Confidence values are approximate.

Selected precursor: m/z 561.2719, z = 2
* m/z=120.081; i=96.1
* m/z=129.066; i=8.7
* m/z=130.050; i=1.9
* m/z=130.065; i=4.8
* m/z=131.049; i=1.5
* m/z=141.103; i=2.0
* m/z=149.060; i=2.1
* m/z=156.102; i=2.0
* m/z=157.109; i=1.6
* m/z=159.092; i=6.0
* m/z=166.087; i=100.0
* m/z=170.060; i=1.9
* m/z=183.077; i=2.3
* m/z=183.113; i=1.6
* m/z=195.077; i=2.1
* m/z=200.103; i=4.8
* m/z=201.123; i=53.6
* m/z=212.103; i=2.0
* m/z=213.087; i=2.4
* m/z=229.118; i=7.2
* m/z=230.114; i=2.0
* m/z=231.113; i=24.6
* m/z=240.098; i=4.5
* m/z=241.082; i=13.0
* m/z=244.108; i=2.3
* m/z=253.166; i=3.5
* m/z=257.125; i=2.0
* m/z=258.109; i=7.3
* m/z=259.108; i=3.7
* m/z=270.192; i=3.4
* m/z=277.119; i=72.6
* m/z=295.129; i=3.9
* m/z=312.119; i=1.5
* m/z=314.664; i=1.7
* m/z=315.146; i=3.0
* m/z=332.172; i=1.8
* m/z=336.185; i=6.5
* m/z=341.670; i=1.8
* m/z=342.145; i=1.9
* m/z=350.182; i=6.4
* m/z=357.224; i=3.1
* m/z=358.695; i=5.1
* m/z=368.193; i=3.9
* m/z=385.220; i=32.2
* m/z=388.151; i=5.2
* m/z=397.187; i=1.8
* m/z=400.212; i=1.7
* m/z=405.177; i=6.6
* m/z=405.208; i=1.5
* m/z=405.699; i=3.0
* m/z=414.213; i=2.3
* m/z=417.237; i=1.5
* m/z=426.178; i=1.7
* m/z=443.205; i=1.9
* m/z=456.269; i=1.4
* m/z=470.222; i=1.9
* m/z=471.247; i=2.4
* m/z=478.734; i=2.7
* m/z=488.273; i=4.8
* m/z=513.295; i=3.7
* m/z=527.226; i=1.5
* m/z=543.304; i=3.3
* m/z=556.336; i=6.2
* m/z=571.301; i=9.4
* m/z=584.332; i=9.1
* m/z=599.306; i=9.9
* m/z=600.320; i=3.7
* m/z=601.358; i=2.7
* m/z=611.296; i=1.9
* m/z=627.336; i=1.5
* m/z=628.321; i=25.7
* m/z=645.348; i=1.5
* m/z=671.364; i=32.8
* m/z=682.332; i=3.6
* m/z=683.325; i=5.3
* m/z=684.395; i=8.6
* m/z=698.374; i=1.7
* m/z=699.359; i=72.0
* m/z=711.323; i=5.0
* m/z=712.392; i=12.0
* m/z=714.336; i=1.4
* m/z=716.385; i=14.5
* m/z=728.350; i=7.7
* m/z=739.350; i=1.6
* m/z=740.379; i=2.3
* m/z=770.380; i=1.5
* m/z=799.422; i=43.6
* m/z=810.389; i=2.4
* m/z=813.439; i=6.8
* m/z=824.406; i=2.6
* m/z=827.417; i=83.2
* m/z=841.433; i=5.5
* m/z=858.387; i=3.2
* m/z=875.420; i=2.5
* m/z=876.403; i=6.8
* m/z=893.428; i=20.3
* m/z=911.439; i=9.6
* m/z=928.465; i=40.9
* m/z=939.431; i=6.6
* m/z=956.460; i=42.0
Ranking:
1. DIRWGAQEF, 99%
Elemental formula: C51H72N14O15; Calculated mass: 1120.5302 Da; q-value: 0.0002; Residues the ladder does not order: D1-I2
Fragment annotation:
imm F: 120.081
int. GA: 129.066
imm W: 159.092
y1: 166.087
int. AQ: 200.103
a2: 201.123
b2: 229.118
int. QE-CO: 230.114
int. QE-H2O: 240.098
int. WG: 244.108
int. GAQ: 257.125
int. QE: 258.109
int. IR: 270.192
y2-H2O: 277.119
y2: 295.129
b5^2+: 314.664
int. WGA: 315.146
b6-NH3^2+: 341.670
b6^2+: 350.182
a3: 357.224
b3-NH3: 368.193
b3: 385.220
int. RWG: 400.212
y3-H2O: 405.177
b7-H2O^2+: 405.208
b7-NH3^2+: 405.699
b7^2+: 414.213
int. WGAQ: 443.205
int. IRW: 456.269
b8-NH3^2+: 470.222
int. RWGA: 471.247
b8^2+: 478.734
int. IRWG: 513.295
a4: 543.304
b4: 571.301
b5-NH3: 611.296
b5: 628.321
a6: 671.364
b6-NH3: 682.332
b6: 699.359
a7: 799.422
b7-NH3: 810.389
b7: 827.417
y7-H2O: 875.420
y7-NH3: 876.403
y7: 893.428
a8: 928.465
b8-NH3: 939.431
b8: 956.460

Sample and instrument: Organism: Trichoplusia ni. Sample conditions: strain: High Five cells; material: purified recombinant human UBR4/KCMF1/CALM1 complex with copurified insect proteins; extract: HisTrap affinity and size-exclusion purification. The digest was prepared with Asp-N. The spectra come from Orbitrap Exploris 480, and fragmentation was by HCD.